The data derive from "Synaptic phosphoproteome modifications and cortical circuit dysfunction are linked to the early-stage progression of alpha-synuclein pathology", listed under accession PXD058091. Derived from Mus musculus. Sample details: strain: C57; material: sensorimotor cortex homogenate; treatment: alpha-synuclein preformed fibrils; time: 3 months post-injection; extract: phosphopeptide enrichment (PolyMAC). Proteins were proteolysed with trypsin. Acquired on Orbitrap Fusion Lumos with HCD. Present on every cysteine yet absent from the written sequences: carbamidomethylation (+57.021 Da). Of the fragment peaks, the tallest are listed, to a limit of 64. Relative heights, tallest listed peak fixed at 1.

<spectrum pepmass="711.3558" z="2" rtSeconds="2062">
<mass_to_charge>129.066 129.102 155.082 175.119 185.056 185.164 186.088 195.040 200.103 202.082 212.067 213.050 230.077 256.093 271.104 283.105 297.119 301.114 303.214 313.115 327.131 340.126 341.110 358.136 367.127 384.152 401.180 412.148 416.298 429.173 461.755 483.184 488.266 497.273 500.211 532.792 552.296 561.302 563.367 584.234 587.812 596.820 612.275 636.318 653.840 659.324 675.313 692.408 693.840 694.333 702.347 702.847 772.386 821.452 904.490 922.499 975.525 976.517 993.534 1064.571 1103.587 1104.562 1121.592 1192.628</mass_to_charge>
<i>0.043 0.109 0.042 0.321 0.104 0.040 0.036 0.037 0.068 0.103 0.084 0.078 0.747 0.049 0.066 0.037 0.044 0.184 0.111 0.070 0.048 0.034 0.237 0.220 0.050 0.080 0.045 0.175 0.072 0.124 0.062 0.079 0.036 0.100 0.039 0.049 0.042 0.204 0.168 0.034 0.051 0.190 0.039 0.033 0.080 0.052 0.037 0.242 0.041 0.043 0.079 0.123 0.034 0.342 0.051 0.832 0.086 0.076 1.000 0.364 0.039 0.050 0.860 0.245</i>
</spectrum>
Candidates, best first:
#1 DNAGAATEEFIKR [confident]
PTMs: none | Monoisotopic mass: 1420.6947 Da | Precursor mass error: +1.7 ppm | Intensity explained: 89% | Bonds covered: 12 of 12 | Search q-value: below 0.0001 | Source protein: Fructose-bisphosphate aldolase C (Aldoc, P05063) | Organism: Mus musculus | Neutral mass: 1420.697 Da
What each peak is: y1 = 175.119, y2 = 303.214, y3 = 416.298, y4 = 563.367, y5 = 692.408, y6 = 821.452, y7 = 922.499, y7^2 = 461.755, y8 = 993.534, y8^2 = 497.273, y9 = 1064.571, y9^2 = 532.792, y10 = 1121.592, y10^2 = 561.302, y11 = 1192.628, y11^2 = 596.820, y12^2 = 653.840, b2 = 230.077, b3 = 301.114, b4 = 358.136, b5 = 429.173, b6 = 500.211, y7-H2O = 904.490, y8-H2O = 975.525, y8-NH3 = 976.517, y8-H2O^2 = 488.266, y10-H2O = 1103.587, y10-NH3 = 1104.562, y10-H2O^2 = 552.296, y11-H2O^2 = 587.812, b2-H2O = 212.067, b2-NH3 = 213.050, b3-H2O = 283.105, b4-H2O = 340.126, b4-NH3 = 341.110, b5-NH3 = 412.148, b6-NH3 = 483.184, b7-NH3 = 584.234, a2 = 202.082, a5 = 401.180, p-H2O^2 = 702.347, p-NH3^2 = 702.847, int(AG) = 129.066, int(NA) = 186.088, int(AGA) = 200.103